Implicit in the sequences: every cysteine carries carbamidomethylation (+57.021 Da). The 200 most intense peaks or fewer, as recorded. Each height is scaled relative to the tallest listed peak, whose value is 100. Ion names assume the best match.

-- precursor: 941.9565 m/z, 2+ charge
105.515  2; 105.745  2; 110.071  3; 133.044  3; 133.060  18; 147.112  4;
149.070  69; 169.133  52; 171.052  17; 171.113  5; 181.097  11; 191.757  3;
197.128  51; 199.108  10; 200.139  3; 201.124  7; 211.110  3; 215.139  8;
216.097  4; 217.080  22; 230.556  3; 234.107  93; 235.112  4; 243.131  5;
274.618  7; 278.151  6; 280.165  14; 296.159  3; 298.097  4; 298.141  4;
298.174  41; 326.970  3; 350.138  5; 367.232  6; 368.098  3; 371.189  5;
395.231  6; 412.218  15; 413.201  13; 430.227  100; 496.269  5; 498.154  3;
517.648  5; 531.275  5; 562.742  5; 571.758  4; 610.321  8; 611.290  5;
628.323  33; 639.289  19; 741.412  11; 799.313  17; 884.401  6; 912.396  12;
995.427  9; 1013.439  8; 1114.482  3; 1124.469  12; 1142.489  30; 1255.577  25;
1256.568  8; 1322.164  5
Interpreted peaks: 133.060 y1 +N; 234.107 y2 +T; 430.227 y4 +PV; 531.275 y5 +T; 628.323 y6 +P; 741.412 y7 +L; 639.289 b5; 799.313 b6 +C; 912.396 b7 +I; 1013.439 b8 +T; 1142.489 b9 +E; 571.758 b9 2+; 1255.577 b10 +L; 216.097 y2-H2O; 217.080 y2-NH3; 412.218 y4-H2O; 413.201 y4-NH3; 610.321 y6-H2O; 995.427 b8-H2O; 1124.469 b9-H2O; 562.742 b9-H2O 2+; 611.290 a5; 169.133 int PV-CO; 171.113 int PT-CO; 181.097 int PT-H2O; 197.128 int PV; 199.108 int PT; 201.124 int VT; 215.139 int IT; 243.131 int EL; 278.151 int PTP-H2O; 280.165 int TPV-H2O; 296.159 int PTP; 298.097 int CH; 298.174 int TPV; 110.071 imm H; 133.044 imm C(cam); 235.112 y2 iso1
Potential peptides: {"IVCHECITELPTPVTN": "99%"}
Modifications: only the fixed ones
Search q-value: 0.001
Precursor neutral mass: 1881.898 Da

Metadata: The proteins had been digested by trypsin. Mass spectrometer: Q Exactive. Note that fragments of known charge are reported as if singly charged.